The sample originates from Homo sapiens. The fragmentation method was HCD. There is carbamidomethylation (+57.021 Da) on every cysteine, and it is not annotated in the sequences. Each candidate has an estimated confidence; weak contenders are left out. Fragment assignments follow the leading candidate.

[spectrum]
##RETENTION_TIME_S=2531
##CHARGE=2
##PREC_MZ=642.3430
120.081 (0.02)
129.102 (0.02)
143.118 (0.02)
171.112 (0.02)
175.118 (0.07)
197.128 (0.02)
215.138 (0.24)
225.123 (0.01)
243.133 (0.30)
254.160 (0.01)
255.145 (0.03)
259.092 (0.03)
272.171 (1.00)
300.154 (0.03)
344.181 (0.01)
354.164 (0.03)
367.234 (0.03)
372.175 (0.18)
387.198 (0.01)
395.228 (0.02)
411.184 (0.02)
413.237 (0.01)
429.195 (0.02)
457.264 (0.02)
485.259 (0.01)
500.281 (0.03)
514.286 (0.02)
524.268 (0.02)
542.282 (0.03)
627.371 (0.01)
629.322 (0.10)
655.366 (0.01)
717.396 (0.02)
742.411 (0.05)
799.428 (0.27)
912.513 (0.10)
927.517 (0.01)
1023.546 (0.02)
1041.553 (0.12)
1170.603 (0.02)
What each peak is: 143.118 is LG-28 internal, 171.112 is LG internal, 175.118 is y1, 215.138 is a2, 225.123 is b2-18, 243.133 is b2, 254.160 is y2-18, 255.145 is y2-17, 259.092 is EE internal, 272.171 is y2, 300.154 is ELG internal, 344.181 is a3, 354.164 is b3-18, 372.175 is b3, 387.198 is y3, 413.237 is ELGI internal, 429.195 is EELG internal, 457.264 is a4, 485.259 is b4, 500.281 is y4, 514.286 is a5, 524.268 is b5-18, 542.282 is b5, 627.371 is a6, 629.322 is y5, 655.366 is b6, 742.411 is y6, 799.428 is y7, 912.513 is y8, 1023.546 is y9-18, 1041.553 is y9, 1170.603 is y10
Sequence: LEELGIELDPR (confident, 99%)
Modified residues: none
Chemical formula: C56H94N14O20
Calculated monoisotopic mass: 1282.6769 Da
Precursor mass error: -4.2 ppm
Bond coverage: 10 of 10
Organism: Homo sapiens
Observed mass: 1282.671 Da
Order taken from the database: none